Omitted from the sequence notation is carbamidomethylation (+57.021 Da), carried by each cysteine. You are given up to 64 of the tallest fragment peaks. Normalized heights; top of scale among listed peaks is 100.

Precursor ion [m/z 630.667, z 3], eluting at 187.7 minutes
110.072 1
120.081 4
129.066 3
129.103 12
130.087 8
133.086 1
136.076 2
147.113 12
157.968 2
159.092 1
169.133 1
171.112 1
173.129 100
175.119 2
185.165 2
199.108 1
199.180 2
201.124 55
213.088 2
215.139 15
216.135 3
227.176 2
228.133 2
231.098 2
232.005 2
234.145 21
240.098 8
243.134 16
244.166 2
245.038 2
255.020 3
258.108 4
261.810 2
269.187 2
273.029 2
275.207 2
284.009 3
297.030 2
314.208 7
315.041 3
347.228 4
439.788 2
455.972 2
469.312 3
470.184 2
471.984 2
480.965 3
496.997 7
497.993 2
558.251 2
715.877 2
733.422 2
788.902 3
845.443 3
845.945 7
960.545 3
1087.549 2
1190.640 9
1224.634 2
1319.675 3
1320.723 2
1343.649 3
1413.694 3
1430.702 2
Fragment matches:
ion	m/z
y1-18	129.10
y1-17	130.09
y1	147.11
a2	173.13
int. LL-28	199.18
b2	201.12
int. ET-18	213.09
int. LE-28	215.14
y2-18	216.14
int. LL	227.18
int. NL	228.13
int. ET	231.10
y2	234.15
int. EQ-18	240.10
int. LE	243.13
int. EQ	258.11
b3	314.21
y3	347.23
y6	733.42
y13^2	788.90
y14^2	845.44
y8	960.55
y10	1190.64
y11	1319.68
y12-17	1430.70
Peptide: SLLEQETENLRTEISK [99%]
Modifications: none
Elemental formula: C79H136N22O31
Monoisotopic mass: 1888.9742 Da
Explained intensity: 76%
Cleavages seen: 9 of 15
Source protein: RB1-inducible coiled-coil protein 1 (RB1CC1, Q8TDY2)
Taxon: Homo sapiens
Neutral mass: 1888.979 Da
Order not fixed by the main ion series: S1-L2, E4-Q5, T7-E8, N9-L10, R11-E13

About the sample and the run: Derived from Homo sapiens. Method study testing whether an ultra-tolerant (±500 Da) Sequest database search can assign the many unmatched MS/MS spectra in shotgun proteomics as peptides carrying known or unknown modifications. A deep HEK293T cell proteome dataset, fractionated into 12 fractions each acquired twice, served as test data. Experimental condition: strain: HEK293T; material: cells; method: Q Exactive, data-dependent MS/MS. Digestion was done with trypsin. The peptide ions were fragmented by HCD.